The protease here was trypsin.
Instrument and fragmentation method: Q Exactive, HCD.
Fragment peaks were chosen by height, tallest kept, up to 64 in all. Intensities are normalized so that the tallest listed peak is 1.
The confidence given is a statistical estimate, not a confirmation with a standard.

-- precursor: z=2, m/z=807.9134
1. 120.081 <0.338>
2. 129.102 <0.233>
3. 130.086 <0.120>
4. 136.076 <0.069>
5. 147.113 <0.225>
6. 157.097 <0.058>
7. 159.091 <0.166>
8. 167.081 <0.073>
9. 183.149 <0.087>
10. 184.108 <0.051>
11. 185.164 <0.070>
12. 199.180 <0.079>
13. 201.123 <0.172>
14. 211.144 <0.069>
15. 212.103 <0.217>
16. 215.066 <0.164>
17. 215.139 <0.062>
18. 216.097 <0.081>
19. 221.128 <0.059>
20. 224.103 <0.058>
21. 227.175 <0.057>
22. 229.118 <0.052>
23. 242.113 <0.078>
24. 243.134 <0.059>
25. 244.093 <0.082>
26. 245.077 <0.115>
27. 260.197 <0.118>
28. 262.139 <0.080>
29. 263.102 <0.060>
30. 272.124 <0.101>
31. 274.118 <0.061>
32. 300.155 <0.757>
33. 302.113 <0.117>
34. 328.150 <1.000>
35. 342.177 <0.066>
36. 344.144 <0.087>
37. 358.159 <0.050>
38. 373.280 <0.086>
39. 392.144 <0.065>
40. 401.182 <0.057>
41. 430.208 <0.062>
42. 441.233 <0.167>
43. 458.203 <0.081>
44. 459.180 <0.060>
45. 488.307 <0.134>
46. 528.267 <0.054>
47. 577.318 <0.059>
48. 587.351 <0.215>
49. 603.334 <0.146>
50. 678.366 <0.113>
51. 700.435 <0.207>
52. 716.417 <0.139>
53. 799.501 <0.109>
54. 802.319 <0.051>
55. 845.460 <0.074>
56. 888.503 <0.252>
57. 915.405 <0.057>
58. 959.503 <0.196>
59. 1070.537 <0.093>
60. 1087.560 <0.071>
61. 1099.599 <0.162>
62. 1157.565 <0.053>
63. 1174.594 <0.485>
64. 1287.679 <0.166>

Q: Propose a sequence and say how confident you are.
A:
* [Acetyl]-GDILSQNEIDDLLK (very strong)

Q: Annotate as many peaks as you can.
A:
147.113 y1
260.197 y2
373.280 y3
488.307 y4
603.334 y5
716.417 y6
845.460 y7
959.503 y8
1087.560 y9
1174.594 y10
1287.679 y11
215.066 b2
328.150 b3
441.233 b4
528.267 b5
129.102 y1-H2O
130.086 y1-NH3
1070.537 y9-NH3
1157.565 y10-NH3
300.155 a3
199.180 int IL-CO
201.123 int LS
215.139 int EI-CO
216.097 int SQ
227.175 int IL
229.118 int DI
243.134 int EI
244.093 int NE
344.144 int IDD
358.159 int EID
459.180 int SQNE

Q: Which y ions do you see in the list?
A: y1, y2, y3, y4, y5, y6, y7, y8, y9, y10 and y11.

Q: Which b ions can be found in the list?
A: b2, b3, b4 and b5.